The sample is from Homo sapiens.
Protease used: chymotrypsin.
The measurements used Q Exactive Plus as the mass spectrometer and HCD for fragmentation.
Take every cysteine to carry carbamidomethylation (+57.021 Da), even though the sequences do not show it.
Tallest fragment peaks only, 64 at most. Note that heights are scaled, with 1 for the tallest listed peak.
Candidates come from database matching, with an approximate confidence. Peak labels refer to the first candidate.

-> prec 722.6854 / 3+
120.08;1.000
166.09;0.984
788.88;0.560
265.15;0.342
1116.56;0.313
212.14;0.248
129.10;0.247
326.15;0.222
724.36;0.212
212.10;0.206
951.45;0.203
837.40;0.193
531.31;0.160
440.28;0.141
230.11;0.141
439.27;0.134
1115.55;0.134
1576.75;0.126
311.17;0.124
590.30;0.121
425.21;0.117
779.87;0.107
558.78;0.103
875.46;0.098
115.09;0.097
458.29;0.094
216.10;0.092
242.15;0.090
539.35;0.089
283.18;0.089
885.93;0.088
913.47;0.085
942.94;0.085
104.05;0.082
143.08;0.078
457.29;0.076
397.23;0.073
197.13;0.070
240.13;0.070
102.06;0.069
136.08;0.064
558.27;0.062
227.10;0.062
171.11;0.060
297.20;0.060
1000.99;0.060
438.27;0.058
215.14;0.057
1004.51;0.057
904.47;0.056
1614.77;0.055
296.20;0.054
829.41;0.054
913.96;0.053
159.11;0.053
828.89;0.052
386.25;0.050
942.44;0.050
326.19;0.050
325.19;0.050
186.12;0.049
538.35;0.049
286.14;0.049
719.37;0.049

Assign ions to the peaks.
y1 +F at 166.09, y2 +V at 265.15, y5 +PPM at 590.30, b2 +GK at 186.12, b6 at 719.37, b8 +GV at 875.46, b9 +E at 1004.51, b13 2+ at 724.36, b14 +E at 1576.75, b14 2+ at 788.88, b15 2+ +P at 837.40, b16 2+ +P at 885.93, b17 2+ +M at 951.45, b18 2+ +V at 1000.99, b14-H2O 2+ at 779.87, b15-NH3 2+ at 828.89, b17-H2O 2+ at 942.44, b17-NH3 2+ at 942.94, internal NT at 216.10, internal EP at 227.10, internal EGV at 286.14, internal PPM at 326.15, E immonium at 102.06, M immonium at 104.05, F immonium at 120.08

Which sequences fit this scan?
- GKEKFEGVELNTDEPPMVF - 0.99

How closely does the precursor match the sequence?
Theory gives m/z 722.6856; the error is then -0.3 ppm.

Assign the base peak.
m/z 120.08 represents F immonium, namely the immonium ion of phenylalanine.

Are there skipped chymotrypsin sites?
Missed sites: 2, after F5 and L10.